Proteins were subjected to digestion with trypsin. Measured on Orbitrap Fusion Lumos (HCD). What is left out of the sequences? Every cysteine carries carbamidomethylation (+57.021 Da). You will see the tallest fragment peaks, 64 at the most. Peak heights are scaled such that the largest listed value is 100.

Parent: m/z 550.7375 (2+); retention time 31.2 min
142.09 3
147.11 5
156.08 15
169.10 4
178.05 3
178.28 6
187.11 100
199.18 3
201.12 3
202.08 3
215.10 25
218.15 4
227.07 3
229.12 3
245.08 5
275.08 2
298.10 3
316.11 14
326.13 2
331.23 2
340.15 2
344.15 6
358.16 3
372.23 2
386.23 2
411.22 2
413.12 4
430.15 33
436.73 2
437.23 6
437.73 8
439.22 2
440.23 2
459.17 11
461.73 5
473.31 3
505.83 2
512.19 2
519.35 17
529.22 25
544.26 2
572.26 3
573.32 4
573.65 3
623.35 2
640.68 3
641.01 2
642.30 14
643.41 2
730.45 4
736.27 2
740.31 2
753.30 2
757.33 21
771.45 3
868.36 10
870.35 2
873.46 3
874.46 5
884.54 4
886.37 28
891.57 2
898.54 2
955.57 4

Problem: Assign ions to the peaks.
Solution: 187.11: a2 | 430.15: y3 | 886.37: y7 | 529.22: y4 | 215.10: b2 | 757.33: y6 | 156.08: y1 | 316.11: y2 | 642.30: y5 | 459.17: b4 | 868.36: y7-H2O | 344.15: b3 | 245.08: internal ED | 413.12: y3-NH3 | 572.26: b5 | 298.10: y2-H2O | 229.12: internal VE | 358.16: internal EDL | 227.07: internal ED-H2O | 201.12: internal VE-CO | 340.15: internal EDL-H2O | 512.19: y4-NH3 | 275.08: internal NC | 740.31: y6-NH3 | 544.26: a5

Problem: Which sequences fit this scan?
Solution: DVEDLVNCH
Certainty: 99%

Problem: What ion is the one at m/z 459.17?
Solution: m/z 459.17, ion b4, the first 4 residues (DVED), charge 1+.

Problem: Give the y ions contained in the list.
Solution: y1, y2, y3, y4, y5, y6 and y7.

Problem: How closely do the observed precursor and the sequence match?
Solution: Theoretical m/z 550.7375; mass error 0.0 ppm.

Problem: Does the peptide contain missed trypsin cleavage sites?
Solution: It has none.